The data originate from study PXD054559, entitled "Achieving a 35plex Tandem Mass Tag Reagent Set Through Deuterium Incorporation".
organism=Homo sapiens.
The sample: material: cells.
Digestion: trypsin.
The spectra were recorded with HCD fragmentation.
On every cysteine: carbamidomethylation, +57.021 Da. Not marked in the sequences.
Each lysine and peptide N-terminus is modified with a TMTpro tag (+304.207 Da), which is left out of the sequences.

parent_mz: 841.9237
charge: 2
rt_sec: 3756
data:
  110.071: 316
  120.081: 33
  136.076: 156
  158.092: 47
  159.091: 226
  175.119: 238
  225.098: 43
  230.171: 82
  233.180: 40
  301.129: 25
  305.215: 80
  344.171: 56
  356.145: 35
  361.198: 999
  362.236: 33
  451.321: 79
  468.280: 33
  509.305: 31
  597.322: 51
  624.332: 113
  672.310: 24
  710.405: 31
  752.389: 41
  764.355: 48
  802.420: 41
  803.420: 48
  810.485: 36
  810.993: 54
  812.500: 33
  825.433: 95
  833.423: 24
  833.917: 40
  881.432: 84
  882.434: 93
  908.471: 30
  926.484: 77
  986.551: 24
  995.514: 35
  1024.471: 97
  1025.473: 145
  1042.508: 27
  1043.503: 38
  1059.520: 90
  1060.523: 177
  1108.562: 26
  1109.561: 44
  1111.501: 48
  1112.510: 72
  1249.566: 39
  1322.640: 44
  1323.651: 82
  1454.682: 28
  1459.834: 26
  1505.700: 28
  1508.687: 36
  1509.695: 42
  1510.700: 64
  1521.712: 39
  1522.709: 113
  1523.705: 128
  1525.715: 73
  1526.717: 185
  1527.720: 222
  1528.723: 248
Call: GFDQELNVDWR
Conf.: secure
PTMs: only the fixed ones
Molecular formula: C69[13C]7H112N18[15N]2O23
Calculated monoisotopic mass: 1681.8385 Da
Error: -3.3 ppm
Cleavages seen: 8 of 10
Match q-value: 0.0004
Protein: Cap-specific mRNA (nucleoside-2'-O-)-methyltransferase 1 (CMTR1, Q8N1G2)
Organism: Homo sapiens
Fragment assignments:
ion	m/z
F immonium	120.081
y(1)-NH3	158.092
W immonium	159.091
y(1)	175.119
intact tag	305.215
y(2)-NH3	344.171
y(2)	361.198
b(1)	362.236
b(2)	509.305
b(3)	624.332
y(5)-NH3	672.310
b(4)	752.389
y(6)	802.420
b(5)	881.432
b(5) isotope	882.434
y(8)	1059.520
b(7)	1108.562